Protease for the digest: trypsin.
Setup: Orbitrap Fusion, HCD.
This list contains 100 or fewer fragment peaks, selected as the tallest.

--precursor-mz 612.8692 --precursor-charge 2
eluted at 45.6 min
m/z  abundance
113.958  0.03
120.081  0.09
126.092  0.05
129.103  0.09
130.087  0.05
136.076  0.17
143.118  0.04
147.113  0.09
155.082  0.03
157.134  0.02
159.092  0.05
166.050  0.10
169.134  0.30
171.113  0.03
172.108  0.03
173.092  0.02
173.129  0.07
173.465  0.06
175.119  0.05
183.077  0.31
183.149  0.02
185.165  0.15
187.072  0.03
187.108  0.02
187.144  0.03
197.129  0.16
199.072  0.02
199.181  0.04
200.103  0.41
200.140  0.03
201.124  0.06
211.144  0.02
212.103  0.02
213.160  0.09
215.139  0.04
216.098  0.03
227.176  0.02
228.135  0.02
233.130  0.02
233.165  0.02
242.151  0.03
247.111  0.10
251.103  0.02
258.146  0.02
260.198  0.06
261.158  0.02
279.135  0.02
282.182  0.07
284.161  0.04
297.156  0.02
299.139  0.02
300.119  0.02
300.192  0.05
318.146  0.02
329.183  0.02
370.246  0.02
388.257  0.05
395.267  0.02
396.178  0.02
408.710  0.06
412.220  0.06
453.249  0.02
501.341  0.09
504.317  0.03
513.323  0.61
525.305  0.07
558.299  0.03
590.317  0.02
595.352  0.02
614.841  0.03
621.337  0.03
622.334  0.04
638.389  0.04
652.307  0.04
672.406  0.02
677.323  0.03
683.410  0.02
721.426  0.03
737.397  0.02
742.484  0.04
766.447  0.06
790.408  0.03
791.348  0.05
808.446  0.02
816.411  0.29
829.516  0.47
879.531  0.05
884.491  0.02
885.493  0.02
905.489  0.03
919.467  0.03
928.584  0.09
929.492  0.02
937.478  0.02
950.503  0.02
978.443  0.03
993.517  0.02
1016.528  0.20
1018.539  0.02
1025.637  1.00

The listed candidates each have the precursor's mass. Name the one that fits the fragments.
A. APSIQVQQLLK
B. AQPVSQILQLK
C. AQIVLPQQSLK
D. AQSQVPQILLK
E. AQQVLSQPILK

B. b and y ions with a match: 3 for A, 11 for B, 5 for C, 5 for D and 5 for E.

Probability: 0.99
Matched peaks:
mz,ion
147.113,y_1
260.198,y_2
388.257,y_3
501.341,y_4
742.484,y_6
829.516,y_7
928.584,y_8
1025.637,y_9
513.323,y_9²⁺
200.103,b_2
297.156,b_3
129.103,y_1-H2O
130.087,y_1-NH3
370.246,y_3-H2O
504.317,y_9-H2O²⁺
183.077,b_2-NH3
172.108,a_2
169.134,internal PV-CO
187.108,internal VS
197.129,internal PV
199.181,internal IL-CO
216.098,internal SQ
227.176,internal IL
242.151,internal QI
284.161,internal PVS
329.183,internal SQI
412.220,internal QPVS
525.305,internal PVSQI
638.389,internal PVSQIL